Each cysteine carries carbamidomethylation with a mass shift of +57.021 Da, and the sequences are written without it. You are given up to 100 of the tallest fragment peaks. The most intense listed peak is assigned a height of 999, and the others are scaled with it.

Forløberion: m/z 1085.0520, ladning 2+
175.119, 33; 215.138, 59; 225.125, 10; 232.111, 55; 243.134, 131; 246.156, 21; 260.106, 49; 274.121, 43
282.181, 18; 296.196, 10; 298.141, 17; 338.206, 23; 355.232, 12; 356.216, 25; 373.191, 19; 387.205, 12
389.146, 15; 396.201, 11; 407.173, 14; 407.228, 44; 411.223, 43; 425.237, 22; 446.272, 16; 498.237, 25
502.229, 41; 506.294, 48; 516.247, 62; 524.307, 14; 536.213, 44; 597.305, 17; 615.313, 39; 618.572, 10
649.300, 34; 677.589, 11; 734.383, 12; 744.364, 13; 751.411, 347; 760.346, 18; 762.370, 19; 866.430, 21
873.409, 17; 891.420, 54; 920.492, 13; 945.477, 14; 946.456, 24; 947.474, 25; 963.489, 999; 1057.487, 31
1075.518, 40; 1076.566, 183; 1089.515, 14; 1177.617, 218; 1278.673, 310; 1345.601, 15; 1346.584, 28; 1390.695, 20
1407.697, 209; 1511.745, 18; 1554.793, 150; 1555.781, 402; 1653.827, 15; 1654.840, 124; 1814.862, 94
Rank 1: ELICVFETTLPDGTFSIAR
Assignment confidence: 0.99
Alternatives: nothing close
PTMs: only the fixed ones
Elemental formula: C97H153N23O31S
Mass error: +3.3 ppm
Bonds covered: 14 of 18
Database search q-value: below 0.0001
Protein: Sialidase domain-containing protein (SMACR_05858, A0A8S8ZM55)
Protein positions: 477-495
Species: Sordaria macrospora
Precursor neutral mass: 2168.089 Da
Stretches of unproven order: E1-L2, G13-F15, S16-I17
Peak annotations: 175.119 is y1+ | 246.156 is y2+ | 446.272 is y4+ | 751.411 is y7+ | 866.430 is y8+ | 963.489 is y9+ | 1076.566 is y10+ | 1177.617 is y11+ | 1278.673 is y12+ | 1407.697 is y13+ | 1554.793 is y14+ | 1653.827 is y15+ | 243.134 is b2+ | 356.216 is b3+ | 516.247 is b4+ | 615.313 is b5+ | 762.370 is b6+ | 891.420 is b7+ | 734.383 is y7-NH3+ | 945.477 is y9-H2O+ | 946.456 is y9-NH3+ | 1390.695 is y13-NH3+ | 225.125 is b2-H2O+ | 338.206 is b3-H2O+ | 498.237 is b4-H2O+ | 597.305 is b5-H2O+ | 744.364 is b6-H2O+ | 873.409 is b7-H2O+ | 1075.518 is b9-H2O+ | 215.138 is a2+ | 232.111 is internal-CV-CO | 260.106 is internal-CV | 274.121 is internal-IC | 373.191 is internal-ICV | 387.205 is internal-LIC | 407.173 is internal-CVF | 536.213 is internal-CVFE

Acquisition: Sample organism: Sordaria macrospora. Sample details: strain: R19027 (wild type); genotype: wild type; genome: PRJNA391581; material: mycelium; time: 7 days; medium: BMM liquid medium; method: trypsin digestion, pH 8. Enzyme used for proteolysis: trypsin.